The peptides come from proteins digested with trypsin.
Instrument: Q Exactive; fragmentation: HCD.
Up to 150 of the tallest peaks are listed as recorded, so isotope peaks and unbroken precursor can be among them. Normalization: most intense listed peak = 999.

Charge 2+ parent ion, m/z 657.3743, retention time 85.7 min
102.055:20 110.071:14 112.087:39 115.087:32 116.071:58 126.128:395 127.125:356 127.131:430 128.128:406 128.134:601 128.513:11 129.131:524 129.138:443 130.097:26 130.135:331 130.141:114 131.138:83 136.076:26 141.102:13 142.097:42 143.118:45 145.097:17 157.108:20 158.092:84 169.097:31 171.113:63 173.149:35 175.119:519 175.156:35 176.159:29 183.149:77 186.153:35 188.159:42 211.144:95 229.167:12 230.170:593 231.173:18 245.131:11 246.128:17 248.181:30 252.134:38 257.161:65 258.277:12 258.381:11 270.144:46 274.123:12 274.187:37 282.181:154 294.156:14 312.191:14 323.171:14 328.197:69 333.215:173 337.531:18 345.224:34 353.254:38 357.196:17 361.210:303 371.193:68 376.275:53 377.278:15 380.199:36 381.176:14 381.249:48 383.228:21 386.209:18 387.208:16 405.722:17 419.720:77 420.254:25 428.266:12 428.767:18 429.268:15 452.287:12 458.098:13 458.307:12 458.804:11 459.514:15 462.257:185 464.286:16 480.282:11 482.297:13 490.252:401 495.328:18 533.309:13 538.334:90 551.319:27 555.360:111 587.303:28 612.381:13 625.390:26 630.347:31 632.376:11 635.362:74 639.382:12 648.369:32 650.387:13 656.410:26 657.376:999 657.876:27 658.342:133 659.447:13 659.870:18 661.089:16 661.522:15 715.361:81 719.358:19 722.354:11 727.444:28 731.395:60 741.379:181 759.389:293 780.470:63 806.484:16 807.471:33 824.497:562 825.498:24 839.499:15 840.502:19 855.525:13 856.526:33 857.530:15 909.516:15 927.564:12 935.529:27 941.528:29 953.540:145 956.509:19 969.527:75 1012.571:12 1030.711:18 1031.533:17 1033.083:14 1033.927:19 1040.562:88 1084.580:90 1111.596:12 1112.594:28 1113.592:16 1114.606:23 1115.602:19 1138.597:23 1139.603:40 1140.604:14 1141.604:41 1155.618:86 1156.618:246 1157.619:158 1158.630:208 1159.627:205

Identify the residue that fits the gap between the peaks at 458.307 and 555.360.
The residue mass of proline (P) is 97.053, which matches the gap of 97.053.

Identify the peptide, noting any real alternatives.
1) [+229.1629]-MEPATPLAVR - 99%

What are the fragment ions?
175.119	y1 +R
274.187	y2 +V
345.224	y3 +A
458.307	y4 +L
555.360	y5 +P
727.444	y7 +AT
824.497	y8 +P
953.540	y9 +E
361.210	b1 +[+229.1629]-M
490.252	b2 +E
587.303	b3 +P
759.389	b5 +AT
969.527	b7 +PL
1040.562	b8 +A
157.108	y1-H2O
158.092	y1-NH3
257.161	y2-NH3
328.197	y3-NH3
538.334	y5-NH3
639.382	y6-NH3
806.484	y8-H2O
807.471	y8-NH3
935.529	y9-H2O
741.379	b5-H2O
333.215	a1
462.257	a2
731.395	a5
941.528	a7
1012.571	a8
648.369	parent-H2O(2+)
657.376	parent(2+)
141.102	int PA-CO
143.118	int AV-CO
169.097	int PA
171.113	int AV
183.149	int PL-CO
211.144	int PL
252.134	int PAT-H2O
270.144	int PAT
282.181	int PLA
312.191	int TPL
381.249	int PLAV
383.228	int ATPL
480.282	int PATPL
551.319	int PATPLA
102.055	immonium E
112.087	immonium R-NH3
230.170	whole tag
126.128	reporter ion
127.125	reporter ion
127.131	reporter ion
128.128	reporter ion
128.134	reporter ion
129.131	reporter ion
129.138	reporter ion
130.135	reporter ion
130.141	reporter ion
131.138	reporter ion
231.173	whole tag+i
657.876	parent(2+)+i
825.498	y8+i

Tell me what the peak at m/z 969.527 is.
m/z 969.527 represents b7, namely the first 7 residues (MEPATPL), charge 1+.

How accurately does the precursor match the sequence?
Against the calculated m/z of 657.3761, the error is -2.7 ppm.

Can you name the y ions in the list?
y1, y2, y3, y4, y5, y7, y8 and y9.